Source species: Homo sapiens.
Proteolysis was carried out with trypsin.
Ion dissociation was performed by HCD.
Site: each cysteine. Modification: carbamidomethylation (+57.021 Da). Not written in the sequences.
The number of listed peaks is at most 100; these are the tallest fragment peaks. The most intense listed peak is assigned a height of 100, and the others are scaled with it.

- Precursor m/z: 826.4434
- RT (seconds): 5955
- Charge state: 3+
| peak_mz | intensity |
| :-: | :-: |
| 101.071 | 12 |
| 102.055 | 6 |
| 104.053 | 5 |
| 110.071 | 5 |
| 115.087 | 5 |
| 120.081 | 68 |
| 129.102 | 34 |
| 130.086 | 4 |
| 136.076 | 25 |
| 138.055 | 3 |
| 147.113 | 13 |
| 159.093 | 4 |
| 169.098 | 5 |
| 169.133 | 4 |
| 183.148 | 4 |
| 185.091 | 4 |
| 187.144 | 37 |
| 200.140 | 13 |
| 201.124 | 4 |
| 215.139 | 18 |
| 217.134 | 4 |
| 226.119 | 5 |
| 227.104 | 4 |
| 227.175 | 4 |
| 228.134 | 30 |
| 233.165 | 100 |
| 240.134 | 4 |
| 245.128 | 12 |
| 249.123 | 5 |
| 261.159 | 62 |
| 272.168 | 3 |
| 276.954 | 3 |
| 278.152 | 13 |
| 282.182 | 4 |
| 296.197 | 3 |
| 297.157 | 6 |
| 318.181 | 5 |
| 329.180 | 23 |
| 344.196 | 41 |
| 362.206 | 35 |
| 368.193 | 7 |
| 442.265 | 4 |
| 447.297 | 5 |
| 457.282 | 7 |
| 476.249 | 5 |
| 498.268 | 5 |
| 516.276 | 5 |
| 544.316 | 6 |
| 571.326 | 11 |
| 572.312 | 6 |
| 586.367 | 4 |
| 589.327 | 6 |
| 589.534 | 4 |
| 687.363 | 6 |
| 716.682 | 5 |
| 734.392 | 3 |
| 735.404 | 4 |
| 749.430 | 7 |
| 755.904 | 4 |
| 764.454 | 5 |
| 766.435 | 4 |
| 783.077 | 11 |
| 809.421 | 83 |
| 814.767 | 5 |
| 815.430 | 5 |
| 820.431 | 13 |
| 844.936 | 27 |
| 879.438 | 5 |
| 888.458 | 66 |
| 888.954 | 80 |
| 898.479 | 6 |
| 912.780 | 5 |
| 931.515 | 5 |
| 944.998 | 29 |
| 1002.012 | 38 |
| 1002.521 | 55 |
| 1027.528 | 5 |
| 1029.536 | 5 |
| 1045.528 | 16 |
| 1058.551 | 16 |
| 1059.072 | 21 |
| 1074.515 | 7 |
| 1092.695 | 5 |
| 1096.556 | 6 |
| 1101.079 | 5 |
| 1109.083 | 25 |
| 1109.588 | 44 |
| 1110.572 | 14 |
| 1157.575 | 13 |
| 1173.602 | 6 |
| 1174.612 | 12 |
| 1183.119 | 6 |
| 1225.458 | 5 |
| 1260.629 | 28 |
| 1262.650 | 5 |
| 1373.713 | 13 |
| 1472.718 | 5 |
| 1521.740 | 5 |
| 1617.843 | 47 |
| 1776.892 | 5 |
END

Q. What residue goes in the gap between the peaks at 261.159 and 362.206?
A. The separation is 101.047, consistent with threonine (T) at residue mass 101.048.

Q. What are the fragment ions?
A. 147.113 y1 +K, 278.152 y2 +M, 735.404 y6, 898.479 y7 +Y, 1045.528 y8 +F, 1173.602 y9 +Q, 1260.629 y10 +S, 1373.713 y11 +I, 687.363 y11++, 1617.843 y13 +PF, 809.421 y13++, 844.936 y14++ +A, 888.458 y15++ +S, 944.998 y16++ +L, 1002.012 y17++ +N, 1058.551 y18++ +L, 1109.083 y19++ +T, 261.159 b2 +IF, 362.206 b3 +T, 589.327 b5 +LN, 129.102 y1-H2O, 130.086 y1-NH3, 1027.528 y8-H2O, 879.438 y15-H2O++, 344.196 b3-H2O, 457.282 b4-H2O, 571.326 b5-H2O, 572.312 b5-NH3, 1157.575 b20-NH3++, 233.165 a2, 820.431 parent-H2O+++, 169.098 int AP, 187.144 int TL-CO, 200.140 int LN-CO, 201.124 int LS, 215.139 int TL, 217.134 int PF-CO, 228.134 int LN, 245.128 int PF, 249.123 int FT, 329.180 int TLN, 442.265 int TLNL, 476.249 int FTLN, 101.071 Q immonium, 102.055 E immonium, 104.053 M immonium, 120.081 F immonium, 136.076 Y immonium, 888.954 y15++ isotope, 1002.521 y17++ isotope, 1109.588 y19++ isotope

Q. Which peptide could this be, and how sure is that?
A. IFTLNLSAPFISQFYKESLMK
How sure: 99%
Next best: none found

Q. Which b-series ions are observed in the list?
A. b2, b3 and b5.